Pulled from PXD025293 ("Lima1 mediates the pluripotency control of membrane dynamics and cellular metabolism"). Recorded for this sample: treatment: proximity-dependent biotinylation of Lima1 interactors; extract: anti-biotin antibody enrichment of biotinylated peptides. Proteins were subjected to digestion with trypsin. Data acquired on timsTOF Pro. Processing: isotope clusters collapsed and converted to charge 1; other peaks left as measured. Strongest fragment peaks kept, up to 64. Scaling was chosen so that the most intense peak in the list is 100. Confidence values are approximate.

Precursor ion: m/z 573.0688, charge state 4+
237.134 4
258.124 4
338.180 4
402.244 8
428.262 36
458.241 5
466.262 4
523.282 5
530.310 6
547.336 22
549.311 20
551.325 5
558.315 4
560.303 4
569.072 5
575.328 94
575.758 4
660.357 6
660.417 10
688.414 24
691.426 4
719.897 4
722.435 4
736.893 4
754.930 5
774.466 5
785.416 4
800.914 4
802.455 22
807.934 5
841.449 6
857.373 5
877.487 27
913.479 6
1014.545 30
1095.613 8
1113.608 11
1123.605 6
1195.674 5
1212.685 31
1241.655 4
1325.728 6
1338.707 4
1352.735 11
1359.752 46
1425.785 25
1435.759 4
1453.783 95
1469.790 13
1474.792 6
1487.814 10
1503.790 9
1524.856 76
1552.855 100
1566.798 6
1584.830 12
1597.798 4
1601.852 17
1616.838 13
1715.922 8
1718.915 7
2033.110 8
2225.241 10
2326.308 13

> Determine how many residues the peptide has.
Peptide length = 19 residues.

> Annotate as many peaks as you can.
y3 = 402.244, y4 = 549.311, y7 = 877.487, y8 = 1014.545, y9 = 1113.608, y10 = 1212.685, y11 = 1359.752, y12 = 1487.814, y13 = 1601.852, b4 = 428.262, b5 = 575.328, b6 = 688.414, b7 = 802.455, y9-H2O = 1095.613, y12-H2O = 1469.790, y13-NH3 = 1584.830, b8-NH3 = 913.479, a5 = 547.336, a6 = 660.417, a7 = 774.466, int(VH) = 237.134, int(VHT) = 338.180

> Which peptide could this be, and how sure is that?
RTVAFLNQFVVHTVQFLNR - near certain

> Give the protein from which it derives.
WASH complex subunit 3 (Washc3, Q9CR27), residues 25 to 43.